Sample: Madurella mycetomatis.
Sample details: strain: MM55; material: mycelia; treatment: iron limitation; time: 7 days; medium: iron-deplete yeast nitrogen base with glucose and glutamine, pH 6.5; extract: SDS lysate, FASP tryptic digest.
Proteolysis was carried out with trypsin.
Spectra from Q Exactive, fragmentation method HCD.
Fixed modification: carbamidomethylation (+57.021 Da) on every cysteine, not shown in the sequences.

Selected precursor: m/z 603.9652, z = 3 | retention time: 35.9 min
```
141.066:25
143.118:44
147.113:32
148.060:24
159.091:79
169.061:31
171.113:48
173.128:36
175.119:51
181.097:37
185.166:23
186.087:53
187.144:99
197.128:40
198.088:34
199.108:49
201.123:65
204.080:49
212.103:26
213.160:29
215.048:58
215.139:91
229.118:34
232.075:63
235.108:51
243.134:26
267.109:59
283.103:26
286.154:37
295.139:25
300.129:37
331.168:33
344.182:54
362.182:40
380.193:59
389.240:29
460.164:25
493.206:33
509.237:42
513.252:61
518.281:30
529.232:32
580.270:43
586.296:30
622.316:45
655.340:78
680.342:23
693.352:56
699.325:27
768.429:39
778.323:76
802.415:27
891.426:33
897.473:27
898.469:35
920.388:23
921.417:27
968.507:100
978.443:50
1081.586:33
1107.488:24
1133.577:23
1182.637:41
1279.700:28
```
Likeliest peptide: ACGQNPTLAEIHELEK
Probability: 0.99
Elemental formula: C76H124N22O27S
Monoisotopic mass: 1808.8727 Da
Precursor error: +0.6 ppm
Intensity explained: 28%
Protein: Calmodulin (MMYC01_204940, A0A175W0K9)
Order not fixed by the main ion series: A1-C2, G3-N5, L14-E15
Peak annotations: {"y1": 147.113, "y3": 389.240, "y4": 518.281, "y5": 655.340, "y6": 768.429, "y7": 897.473, "y8": 968.507, "y9": 1081.586, "y10": 1182.637, "y11": 1279.700, "b2": 232.075, "a2": 204.080, "GQN internal": 300.129, "EIH-H2O internal": 362.182, "EIH internal": 380.193, "CGQN internal": 460.164, "EIHE internal": 509.237}